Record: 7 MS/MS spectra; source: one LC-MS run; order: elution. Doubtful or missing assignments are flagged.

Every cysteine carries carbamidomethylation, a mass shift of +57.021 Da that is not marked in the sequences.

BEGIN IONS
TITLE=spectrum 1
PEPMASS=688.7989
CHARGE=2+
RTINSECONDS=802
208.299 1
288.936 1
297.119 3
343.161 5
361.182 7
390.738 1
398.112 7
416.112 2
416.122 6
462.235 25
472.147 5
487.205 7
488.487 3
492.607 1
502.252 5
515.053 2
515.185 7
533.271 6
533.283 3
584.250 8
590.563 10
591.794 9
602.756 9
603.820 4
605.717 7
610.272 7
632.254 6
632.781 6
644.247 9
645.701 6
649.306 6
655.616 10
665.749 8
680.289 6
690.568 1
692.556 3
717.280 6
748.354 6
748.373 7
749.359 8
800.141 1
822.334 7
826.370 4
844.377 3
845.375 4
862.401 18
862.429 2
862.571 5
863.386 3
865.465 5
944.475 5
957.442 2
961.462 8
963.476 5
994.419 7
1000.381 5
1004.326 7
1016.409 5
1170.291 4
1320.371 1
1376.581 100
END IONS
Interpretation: ATY(ph)VNSQATGER
Confidence: 99%
Mods: phosphorylation on Y3; Chemical formula: C53H86N17O24P
Matched peaks: 361.18 = y(3) | 462.24 = y(4) | 533.27 = y(5) | 748.35 = y(7) | 862.40 = y(8) | 961.46 = y(9) | 602.76 = y(10)++ | 416.12 = b(3) | 515.19 = b(4) | 1016.41 = b(9) | 844.38 = y(8)-H2O | 845.38 = y(8)-NH3 | 398.11 = b(3)-H2O | 680.29 = precursor-NH3++ | 1376.58 = precursor

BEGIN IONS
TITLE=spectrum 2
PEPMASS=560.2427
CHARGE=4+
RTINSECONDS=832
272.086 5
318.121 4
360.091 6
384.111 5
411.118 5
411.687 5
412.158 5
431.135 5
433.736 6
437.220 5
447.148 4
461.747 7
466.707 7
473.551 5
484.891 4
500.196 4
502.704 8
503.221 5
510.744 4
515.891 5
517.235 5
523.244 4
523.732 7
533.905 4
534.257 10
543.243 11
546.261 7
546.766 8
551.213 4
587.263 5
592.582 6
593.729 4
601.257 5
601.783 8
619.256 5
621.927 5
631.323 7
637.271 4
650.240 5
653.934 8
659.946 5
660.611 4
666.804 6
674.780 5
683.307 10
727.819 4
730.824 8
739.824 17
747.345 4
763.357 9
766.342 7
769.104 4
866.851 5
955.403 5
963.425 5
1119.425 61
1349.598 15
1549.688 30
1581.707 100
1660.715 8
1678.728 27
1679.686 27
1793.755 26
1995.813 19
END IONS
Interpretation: EISDDEAEEEKGEKEEEDK
Confidence: 90%
Mods: none; Chemical formula: C89H140N22O45; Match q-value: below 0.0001
Matched peaks: 963.43 = y(8) | 546.26 = y(9)++ | 1349.60 = y(11) | 739.82 = y(12)++ | 1549.69 = y(13) | 517.24 = y(13)+++ | 1678.73 = y(14) | 1793.76 = y(15) | 1995.81 = y(17) | 601.78 = y(10)-H2O++ | 730.82 = y(12)-H2O++ | 766.34 = y(13)-H2O++ | 1660.72 = y(14)-H2O | 546.77 = y(9)++ 13C

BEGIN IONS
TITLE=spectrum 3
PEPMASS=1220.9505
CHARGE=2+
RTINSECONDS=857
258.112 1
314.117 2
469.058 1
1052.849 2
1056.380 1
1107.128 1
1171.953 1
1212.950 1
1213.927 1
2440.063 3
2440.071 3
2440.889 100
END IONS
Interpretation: SQNSQESTADESEDDMSSQAS(ph)K
Confidence: 30%
Runners-up: SQNSQESTADESEDDMSS(ph)QASK 5%; SQNSQESTADESEDDMS(ph)SQASK 5%
Matched peaks under the best match: 314.12 = y(2) | 1056.38 = y(19)++ | 1171.95 = precursor-H3PO4++ | 2440.89 = precursor

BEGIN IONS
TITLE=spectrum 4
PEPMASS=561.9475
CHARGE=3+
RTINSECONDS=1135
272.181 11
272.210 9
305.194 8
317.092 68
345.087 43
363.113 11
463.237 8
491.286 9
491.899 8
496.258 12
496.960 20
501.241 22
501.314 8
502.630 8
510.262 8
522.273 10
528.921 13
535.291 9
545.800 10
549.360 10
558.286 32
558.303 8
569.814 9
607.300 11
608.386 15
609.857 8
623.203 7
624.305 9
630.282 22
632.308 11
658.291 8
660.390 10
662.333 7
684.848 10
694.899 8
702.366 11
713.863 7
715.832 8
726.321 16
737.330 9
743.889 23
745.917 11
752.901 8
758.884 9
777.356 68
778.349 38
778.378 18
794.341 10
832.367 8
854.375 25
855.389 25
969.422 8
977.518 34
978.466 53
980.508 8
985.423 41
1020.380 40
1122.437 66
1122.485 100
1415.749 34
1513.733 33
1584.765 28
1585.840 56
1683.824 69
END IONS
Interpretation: VAVVRT(ph)PPKSPS(ph)SAK
Confidence: 45%
Runners-up: VAVVRT(ph)PPKS(ph)PSSAK 30%; VAVVRT(ph)PPKSPSS(ph)AK 20%
Matched peaks under the best match: 978.47 = y(9) | 658.29 = y(11)++ | 1513.73 = y(13) | 1584.77 = y(14) | 528.92 = y(14)+++ | 558.30 = b(10)++ | 558.29 = y(6)-H3PO4 | 1415.75 = y(13)-H3PO4 | 743.89 = y(14)-H3PO4++ | 608.39 = b(6)-H3PO4 | 684.85 = b(13)-H3PO4++ | 1683.82 = precursor

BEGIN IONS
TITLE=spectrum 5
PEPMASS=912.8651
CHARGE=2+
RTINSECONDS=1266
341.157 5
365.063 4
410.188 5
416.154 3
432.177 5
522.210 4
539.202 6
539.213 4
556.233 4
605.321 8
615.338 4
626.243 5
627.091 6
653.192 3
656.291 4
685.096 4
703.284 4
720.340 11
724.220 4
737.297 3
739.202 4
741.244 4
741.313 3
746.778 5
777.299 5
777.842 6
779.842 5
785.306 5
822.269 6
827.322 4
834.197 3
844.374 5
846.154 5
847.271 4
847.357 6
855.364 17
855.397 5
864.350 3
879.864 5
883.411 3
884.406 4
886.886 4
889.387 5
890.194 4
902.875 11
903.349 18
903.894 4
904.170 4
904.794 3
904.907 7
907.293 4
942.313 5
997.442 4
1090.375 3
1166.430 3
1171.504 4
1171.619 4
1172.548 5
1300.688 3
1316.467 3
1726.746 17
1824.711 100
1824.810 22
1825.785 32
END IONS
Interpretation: QTQS(ph)ESSNYDSELEK
Confidence: 60%
Runners-up: QT(ph)QSESSNYDSELEK 20%; QTQSES(ph)SNYDSELEK 10%
Matched peaks under the best match: 605.32 = y(5) | 720.34 = y(6) | 883.41 = y(7) | 997.44 = y(8) | 1171.50 = y(10) | 741.24 = b(6) | 942.31 = b(8) | 556.23 = b(5)-H3PO4 | 724.22 = b(6)-NH3 | 1824.71 = precursor

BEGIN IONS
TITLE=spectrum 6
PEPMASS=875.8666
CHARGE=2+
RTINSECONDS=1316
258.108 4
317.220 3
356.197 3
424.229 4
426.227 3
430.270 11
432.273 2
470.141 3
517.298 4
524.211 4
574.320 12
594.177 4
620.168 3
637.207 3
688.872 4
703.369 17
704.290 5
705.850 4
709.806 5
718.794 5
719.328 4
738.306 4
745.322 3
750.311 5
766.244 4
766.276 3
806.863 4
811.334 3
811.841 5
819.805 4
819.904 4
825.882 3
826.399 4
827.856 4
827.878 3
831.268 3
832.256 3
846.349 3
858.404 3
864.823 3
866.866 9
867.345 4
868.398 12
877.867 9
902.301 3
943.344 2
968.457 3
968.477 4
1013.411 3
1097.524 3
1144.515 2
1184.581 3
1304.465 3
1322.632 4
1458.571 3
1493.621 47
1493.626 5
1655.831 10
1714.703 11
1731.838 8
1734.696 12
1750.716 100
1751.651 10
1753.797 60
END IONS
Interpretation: EQGPY(ph)ETYEGSPVSK
Confidence: 98%
Mods: phosphorylation on Y5; Chemical formula: C73H108N17O31P
Matched peaks: 430.27 = y(4) | 517.30 = y(5) | 574.32 = y(6) | 703.37 = y(7) | 718.79 = y(12)++ | 1493.62 = y(13) | 811.33 = y(14)++ | 258.11 = b(2) | 709.81 = y(12)-H2O++ | 738.31 = y(13)-H2O++ | 637.21 = b(5)-H2O | 766.24 = b(6)-H2O | 866.87 = precursor-H2O++ | 867.35 = precursor-NH3++ | 1750.72 = precursor | 811.84 = y(14)++ 13C

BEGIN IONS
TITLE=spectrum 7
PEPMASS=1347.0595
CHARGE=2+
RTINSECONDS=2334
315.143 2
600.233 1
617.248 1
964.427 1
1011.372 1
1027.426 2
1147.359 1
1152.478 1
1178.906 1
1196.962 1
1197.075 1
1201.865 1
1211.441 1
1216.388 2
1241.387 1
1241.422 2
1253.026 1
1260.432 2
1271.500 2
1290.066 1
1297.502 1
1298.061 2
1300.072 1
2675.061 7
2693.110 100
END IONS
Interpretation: ESSSPESFITEEVDESSS(ph)PQQGTR
Confidence: 35%
Runners-up: ESSSPESFITEEVDESSSPQQGT(ph)R 10%; ESSSPESFITEEVDESS(ph)SPQQGTR 5%; ESSSPESFITEEVDES(ph)SSPQQGTR 5%
Matched peaks under the best match: 1027.43 = y(9) | 1271.50 = y(11) | 617.25 = b(6) | 964.43 = b(9) | 1298.06 = precursor-H3PO4++ | 2693.11 = precursor

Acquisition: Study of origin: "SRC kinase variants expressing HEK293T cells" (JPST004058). Source species: Homo sapiens. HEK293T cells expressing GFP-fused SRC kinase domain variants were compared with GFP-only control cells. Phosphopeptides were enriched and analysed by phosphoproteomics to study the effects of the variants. Conditions of this sample: strain: HEK293T; material: cell lysate; extract: TiO2 phosphopeptide enrichment. Protein digestion was performed with trypsin.